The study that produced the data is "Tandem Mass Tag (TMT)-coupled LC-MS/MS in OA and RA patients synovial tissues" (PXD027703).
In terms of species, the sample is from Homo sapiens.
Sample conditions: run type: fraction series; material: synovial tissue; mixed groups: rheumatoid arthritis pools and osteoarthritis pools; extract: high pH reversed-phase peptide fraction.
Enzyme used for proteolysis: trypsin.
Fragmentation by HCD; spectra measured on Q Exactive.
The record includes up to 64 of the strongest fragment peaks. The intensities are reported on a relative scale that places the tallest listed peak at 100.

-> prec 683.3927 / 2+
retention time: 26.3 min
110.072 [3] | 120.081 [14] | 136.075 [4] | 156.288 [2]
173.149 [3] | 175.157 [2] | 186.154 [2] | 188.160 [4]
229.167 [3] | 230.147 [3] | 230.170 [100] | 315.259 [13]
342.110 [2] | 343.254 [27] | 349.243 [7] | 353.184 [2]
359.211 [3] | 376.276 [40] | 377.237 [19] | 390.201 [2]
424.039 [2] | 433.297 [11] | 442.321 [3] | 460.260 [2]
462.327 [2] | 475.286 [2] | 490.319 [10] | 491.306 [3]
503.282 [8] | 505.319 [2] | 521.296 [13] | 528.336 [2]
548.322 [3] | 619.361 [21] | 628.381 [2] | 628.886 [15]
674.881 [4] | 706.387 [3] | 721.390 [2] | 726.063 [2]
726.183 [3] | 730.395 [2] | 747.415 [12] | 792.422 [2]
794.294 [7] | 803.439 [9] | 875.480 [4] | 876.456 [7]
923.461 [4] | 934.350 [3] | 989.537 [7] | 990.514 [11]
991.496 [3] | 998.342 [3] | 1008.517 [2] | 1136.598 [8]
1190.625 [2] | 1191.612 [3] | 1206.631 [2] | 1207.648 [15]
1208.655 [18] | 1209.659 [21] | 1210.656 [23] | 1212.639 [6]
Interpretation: [TMT6plex]-FIENQEK[TMT6plex]
Estimated confidence: 90%
Theoretical neutral mass: 1364.7706 Da; Precursor mass error: +0.2 ppm; Share of listed intensity explained: 45%; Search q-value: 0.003; Organism: Homo sapiens
Peak labels: 230.170 = cleaved tag | 376.276 = y1 | 619.361 = b3 | 377.237 = b1 | 120.081 = F immonium | 747.415 = y4 | 490.319 = b2 | 349.243 = a1 | 876.456 = y5 | 989.537 = y6 | 674.881 = precursor-NH3++ | 505.319 = y2 | 462.327 = a2 | 730.395 = y4-NH3